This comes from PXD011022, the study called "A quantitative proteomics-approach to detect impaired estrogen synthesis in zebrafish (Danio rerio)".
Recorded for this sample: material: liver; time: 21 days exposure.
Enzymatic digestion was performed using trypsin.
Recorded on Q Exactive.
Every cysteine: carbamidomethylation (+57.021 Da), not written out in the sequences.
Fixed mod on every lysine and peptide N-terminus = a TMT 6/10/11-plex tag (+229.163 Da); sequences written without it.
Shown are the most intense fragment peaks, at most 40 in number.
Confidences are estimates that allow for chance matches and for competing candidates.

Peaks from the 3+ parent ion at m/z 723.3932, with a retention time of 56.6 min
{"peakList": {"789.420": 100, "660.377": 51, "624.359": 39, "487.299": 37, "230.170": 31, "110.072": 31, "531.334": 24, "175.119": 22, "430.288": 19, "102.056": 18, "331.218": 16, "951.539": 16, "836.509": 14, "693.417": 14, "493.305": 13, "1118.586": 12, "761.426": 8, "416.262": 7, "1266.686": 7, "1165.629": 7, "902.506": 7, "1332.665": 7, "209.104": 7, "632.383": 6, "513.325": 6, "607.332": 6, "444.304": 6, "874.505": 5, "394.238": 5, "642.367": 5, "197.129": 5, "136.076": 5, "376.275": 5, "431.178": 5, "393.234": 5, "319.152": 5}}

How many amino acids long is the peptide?
Length: 17 residues.

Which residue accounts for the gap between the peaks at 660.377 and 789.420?
The distance between the peaks is 129.043, which fits the residue mass of glutamate (E), 129.043.

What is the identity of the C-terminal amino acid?
It is arginine (R).

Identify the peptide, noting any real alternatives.
TVTEEITDVDLVHAQLR (prob. 99%)

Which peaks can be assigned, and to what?
102.056  immonium E
110.072  immonium H
175.119  y1
209.104  int. HA
230.170  cleaved tag
331.218  b1
416.262  y3
430.288  b2
431.178  int. TDVD
487.299  y4
513.325  b3-H2O
531.334  b3
607.332  y5-NH3
624.359  y5
632.383  a4
642.367  b4-H2O
660.377  b4
761.426  a5
789.420  b5
836.509  y7
874.505  a6
902.506  b6
951.539  y8
1118.586  b8
1165.629  y10
1266.686  y11
1332.665  b10

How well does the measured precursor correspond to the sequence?
A theoretical m/z of 723.3969 puts the error at -5.1 ppm.

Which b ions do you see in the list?
b1, b2, b3, b4, b5, b6, b8 and b10.

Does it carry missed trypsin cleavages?
None were missed.

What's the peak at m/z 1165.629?
The ion y10 accounts for m/z 1165.629: the last 10 residues (DVDLVHAQLR), charge 1+.